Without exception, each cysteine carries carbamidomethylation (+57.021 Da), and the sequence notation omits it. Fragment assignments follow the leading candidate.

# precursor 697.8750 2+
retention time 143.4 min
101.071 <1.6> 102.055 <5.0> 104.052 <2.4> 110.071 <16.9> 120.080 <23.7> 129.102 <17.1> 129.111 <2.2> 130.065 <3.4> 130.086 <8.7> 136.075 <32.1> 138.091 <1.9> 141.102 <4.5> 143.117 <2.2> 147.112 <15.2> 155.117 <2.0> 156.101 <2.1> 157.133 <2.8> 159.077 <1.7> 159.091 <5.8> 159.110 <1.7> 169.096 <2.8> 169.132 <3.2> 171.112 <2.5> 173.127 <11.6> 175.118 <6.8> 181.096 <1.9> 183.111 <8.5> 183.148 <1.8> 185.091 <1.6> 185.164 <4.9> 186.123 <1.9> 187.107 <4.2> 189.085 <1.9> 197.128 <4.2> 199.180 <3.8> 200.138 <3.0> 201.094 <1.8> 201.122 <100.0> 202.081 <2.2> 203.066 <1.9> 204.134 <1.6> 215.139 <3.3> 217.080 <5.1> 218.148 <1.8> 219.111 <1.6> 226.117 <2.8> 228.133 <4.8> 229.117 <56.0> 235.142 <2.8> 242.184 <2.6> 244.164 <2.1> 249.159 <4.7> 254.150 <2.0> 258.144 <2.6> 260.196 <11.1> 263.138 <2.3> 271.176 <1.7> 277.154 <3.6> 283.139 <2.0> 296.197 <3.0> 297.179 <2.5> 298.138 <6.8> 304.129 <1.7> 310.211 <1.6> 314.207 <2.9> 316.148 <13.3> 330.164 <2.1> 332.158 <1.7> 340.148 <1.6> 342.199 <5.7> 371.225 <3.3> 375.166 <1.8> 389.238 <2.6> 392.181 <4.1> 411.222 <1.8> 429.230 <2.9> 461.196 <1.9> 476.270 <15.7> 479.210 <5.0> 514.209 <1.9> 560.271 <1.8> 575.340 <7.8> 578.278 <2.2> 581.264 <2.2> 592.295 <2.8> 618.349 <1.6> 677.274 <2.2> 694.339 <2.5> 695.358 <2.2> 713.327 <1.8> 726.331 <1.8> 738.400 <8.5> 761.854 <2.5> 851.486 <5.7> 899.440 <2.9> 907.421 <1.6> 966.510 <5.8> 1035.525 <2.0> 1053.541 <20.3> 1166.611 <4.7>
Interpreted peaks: 102.055 = immonium E, 129.102 = y1-H2O+, 130.086 = y1-NH3+, 136.075 = immonium Y, 147.112 = y1+, 159.110 = internal VS-CO, 169.096 = internal VS-H2O, 187.107 = internal VS, 189.085 = internal SE-CO, 201.122 = a2+, 203.066 = internal SD, 217.080 = internal SE, 229.117 = b2+, 235.142 = internal YV-CO, 242.184 = y2-H2O+, 249.159 = internal LY-CO, 260.196 = y2+, 263.138 = internal YV, 277.154 = internal LY, 298.138 = internal ISD-H2O, 314.207 = a3+, 316.148 = internal ISD, 330.164 = internal SEL, 342.199 = b3+, 371.225 = y3-H2O+, 389.238 = y3+, 392.181 = internal DLY, 411.222 = b4-H2O+, 429.230 = b4+, 476.270 = y4+, 479.210 = internal SDLY, 575.340 = y5+, 738.400 = y6+, 851.486 = y7+, 966.510 = y8+, 1035.525 = y9-H2O+, 1053.541 = y9+
Top candidate: N[Deamidated]LISDLYVSELK (almost certain, 98%)
Mods: deamidation on N1
Calculated monoisotopic mass: 1393.7341 Da
Explained intensity: 65%
Bonds covered: 10 of 11
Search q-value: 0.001
Protein: Uncharacterized protein (DASC09_027520, A0AAV5QKW7)

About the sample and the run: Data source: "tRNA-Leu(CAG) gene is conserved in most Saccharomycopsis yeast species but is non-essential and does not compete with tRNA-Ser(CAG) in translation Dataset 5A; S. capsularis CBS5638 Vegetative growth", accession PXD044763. Organism of origin: Saccharomycopsis capsularis. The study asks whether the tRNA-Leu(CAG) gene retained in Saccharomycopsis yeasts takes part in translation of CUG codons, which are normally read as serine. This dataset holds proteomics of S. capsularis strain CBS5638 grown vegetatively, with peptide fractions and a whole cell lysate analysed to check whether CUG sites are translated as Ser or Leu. Conditions of this sample: strain: CBS5638; material: cells; time: 3 days (vegetative growth); medium: YPD agar. Proteins were cut into peptides with trypsin. Mass spectrometer: Q Exactive. Fragmentation method: HCD.